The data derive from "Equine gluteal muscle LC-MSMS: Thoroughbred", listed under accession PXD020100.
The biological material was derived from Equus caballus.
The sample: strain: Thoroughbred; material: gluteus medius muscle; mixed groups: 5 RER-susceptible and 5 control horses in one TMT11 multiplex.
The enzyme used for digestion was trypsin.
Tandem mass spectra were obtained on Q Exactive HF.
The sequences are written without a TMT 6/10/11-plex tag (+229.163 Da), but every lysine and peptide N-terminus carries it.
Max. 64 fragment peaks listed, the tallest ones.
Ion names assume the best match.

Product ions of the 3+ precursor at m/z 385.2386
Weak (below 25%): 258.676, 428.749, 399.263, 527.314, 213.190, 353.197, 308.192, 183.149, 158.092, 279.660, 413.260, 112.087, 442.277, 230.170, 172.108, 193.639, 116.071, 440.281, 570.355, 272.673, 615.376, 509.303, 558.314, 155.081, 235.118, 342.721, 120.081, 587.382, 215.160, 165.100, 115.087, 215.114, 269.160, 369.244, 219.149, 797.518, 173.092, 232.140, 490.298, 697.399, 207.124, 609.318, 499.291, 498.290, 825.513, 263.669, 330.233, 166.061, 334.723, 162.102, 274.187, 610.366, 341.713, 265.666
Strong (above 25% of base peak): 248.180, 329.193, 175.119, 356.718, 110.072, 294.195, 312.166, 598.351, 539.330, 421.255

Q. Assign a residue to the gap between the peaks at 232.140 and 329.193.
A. The difference is 97.053, which corresponds to proline (P), residue mass 97.053.

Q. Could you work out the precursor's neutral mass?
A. Subtract 1.00728 from the m/z and multiply the result by 3: 1152.694 Da.

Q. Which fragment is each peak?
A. 175.12 (y1); 232.14 (y2); 329.19 (y3); 165.10 (y3++); 442.28 (y4); 539.33 (y5); 610.37 (y6); 697.40 (y7); 193.64 (b1++); 272.67 (b3++); 615.38 (b4); 308.19 (b4++); 356.72 (b5++); 825.51 (b6); 413.26 (b6++); 490.30 (b8++); 158.09 (y1-NH3); 215.11 (y2-NH3); 312.17 (y3-NH3); 440.28 (b2-NH3); 527.31 (b3-NH3); 263.67 (b3-H2O++); 598.35 (b4-NH3); 587.38 (a4); 797.52 (a6); 155.08 (int(PG)); 112.09 (immonium R-NH3); 230.17 (intact tag)

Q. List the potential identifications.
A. RASAPLPGR (prob. 99%)